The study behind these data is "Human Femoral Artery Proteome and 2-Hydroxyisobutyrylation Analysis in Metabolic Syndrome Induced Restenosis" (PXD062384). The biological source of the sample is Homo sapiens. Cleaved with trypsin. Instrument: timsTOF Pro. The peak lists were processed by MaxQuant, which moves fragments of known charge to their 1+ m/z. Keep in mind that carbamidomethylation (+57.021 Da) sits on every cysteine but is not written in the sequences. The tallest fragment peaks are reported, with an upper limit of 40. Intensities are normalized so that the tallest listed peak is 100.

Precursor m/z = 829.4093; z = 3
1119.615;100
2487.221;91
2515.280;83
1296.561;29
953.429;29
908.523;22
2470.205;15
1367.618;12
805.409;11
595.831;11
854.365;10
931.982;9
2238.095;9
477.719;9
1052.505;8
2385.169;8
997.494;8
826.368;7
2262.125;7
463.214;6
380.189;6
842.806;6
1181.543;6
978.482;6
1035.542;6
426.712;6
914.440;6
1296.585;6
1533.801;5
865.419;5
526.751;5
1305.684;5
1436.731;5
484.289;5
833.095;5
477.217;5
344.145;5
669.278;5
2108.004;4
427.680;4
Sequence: IHECQWVVEDAPNPDVLLSHK
Assignment confidence: 90%
Runners-up: none found
Chemical formula: C110H168N30O34S
Mass error: +0.0 ppm
Intensity explained: 47%
Backbone bonds with an ion: 9 of 20
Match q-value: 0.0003
Observed mass: 2485.206 Da
Residues the ladder does not order: I1-E3, C4-W6, P12-N13, P14-L17, L18-K21
Identified fragments:
m/z 484.29: y4+
m/z 908.52: y8+
m/z 1119.62: y10+
m/z 595.83: y11++
m/z 1305.68: y12+
m/z 1533.80: y14+
m/z 380.19: b3+
m/z 854.37: b6+
m/z 427.68: b6++
m/z 953.43: b7+
m/z 477.22: b7++
m/z 1052.51: b8+
m/z 526.75: b8++
m/z 1181.54: b9+
m/z 1296.56: b10+
m/z 1367.62: b11+
m/z 826.37: a6+
m/z 344.15: int VED